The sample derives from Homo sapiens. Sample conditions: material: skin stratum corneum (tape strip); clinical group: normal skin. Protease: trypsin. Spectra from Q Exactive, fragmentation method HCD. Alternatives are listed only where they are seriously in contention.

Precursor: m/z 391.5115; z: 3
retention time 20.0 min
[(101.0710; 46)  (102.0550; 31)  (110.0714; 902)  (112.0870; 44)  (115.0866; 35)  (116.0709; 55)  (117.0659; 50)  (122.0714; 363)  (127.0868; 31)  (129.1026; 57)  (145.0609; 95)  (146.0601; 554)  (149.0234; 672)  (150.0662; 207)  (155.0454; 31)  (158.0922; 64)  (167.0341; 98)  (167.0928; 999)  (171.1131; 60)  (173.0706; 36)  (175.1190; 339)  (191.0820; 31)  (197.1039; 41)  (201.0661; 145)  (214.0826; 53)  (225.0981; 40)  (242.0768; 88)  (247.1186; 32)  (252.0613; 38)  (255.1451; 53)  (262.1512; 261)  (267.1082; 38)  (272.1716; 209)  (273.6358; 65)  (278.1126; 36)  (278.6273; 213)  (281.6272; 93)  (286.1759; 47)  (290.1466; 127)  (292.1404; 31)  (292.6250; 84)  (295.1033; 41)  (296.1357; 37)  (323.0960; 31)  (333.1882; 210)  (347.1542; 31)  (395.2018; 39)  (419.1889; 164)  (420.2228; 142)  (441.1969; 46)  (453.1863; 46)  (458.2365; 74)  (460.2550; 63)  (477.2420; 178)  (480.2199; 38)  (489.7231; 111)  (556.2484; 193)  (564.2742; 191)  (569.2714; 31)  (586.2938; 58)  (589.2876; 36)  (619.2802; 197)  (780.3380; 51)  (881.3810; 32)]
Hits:
1. [+57.0215]-HPTSHHEDR: likely
2. H[+57.0215]PTSHHEDR: long shot
The peaks do not settle the modification site.
Source protein: Filaggrin (FLG, P20930)
Peak identities for the leading candidate: 175.1190 = y(1) +R, 290.1466 = y(2) +D, 419.1889 = y(3) +E, 556.2484 = y(4) +H, 278.6273 = y(4)(2+), 347.1542 = y(5)(2+) +H, 780.3380 = y(6) +S, 881.3810 = y(7) +T, 441.1969 = y(7)(2+), 489.7231 = y(8)(2+) +P, 292.1404 = b(2) +[+57.0215]-HP, 480.2199 = b(4) +TS, 158.0922 = y(1)-NH3, 167.0928 = a(1), 102.0550 = Imm-E, 110.0714 = Imm-H, 112.0870 = Imm-R-NH3